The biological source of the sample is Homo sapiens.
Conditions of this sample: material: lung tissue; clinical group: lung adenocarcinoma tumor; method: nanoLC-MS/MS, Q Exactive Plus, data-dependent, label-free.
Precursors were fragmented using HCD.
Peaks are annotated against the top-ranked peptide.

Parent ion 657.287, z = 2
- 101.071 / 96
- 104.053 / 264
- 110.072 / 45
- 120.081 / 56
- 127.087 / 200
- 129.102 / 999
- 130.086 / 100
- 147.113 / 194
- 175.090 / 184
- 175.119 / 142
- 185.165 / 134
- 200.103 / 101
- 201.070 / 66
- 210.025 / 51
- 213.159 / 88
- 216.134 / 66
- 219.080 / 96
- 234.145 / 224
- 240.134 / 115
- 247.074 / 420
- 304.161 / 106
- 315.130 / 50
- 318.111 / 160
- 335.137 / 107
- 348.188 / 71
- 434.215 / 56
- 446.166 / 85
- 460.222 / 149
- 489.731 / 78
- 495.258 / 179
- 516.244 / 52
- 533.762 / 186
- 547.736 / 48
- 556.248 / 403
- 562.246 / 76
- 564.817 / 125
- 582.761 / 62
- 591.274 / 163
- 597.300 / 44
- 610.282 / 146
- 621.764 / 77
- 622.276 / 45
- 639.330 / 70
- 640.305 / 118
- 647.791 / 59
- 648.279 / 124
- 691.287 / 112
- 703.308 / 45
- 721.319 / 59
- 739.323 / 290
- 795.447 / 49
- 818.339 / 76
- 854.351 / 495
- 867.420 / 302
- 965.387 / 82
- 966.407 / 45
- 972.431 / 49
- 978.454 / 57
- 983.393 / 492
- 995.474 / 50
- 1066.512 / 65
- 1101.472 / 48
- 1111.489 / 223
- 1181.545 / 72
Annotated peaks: 129.102 [y1-H2O+], 247.074 [b2+], 556.248 [b5-H2O+], 867.420 [y7+], 739.323 [y6+], 104.053 [imm. M], 234.145 [y2+], 147.113 [y1+], 533.762 [y9++], 495.258 [y4+], 591.274 [y10++], 318.111 [b3+], 610.282 [y5+], 648.279 [prec-NH3++], 200.103 [internal AQ], 130.086 [y1-NH3+], 219.080 [a2+], 101.071 [imm. Q], 446.166 [b4+], 489.731 [y8-NH3++], 818.339 [b7+], 1181.545 [y10+], 348.188 [y3+], 216.134 [y2-H2O+], 1066.512 [y9+], 582.761 [y10-NH3++], 721.319 [y6-H2O+], 647.791 [prec-H2O++], 978.454 [y8-NH3+], 434.215 [y7++], 120.081 [imm. F], 995.474 [y8+], 315.130 [internal DAQ], 703.308 [b6+]
Likeliest peptide: MDAQKEDFNSK isolated at M+1
Estimated confidence: 90%
Other possibilities: none close
Chemical formula: C54H85N15O21S | Calculated mass: 1311.5765 Da | Explained intensity: 60% | Protein: Laminin subunit beta-2 (LAMB2, P55268) | Position in protein: 1372-1382 | Order not fixed by the main ion series: none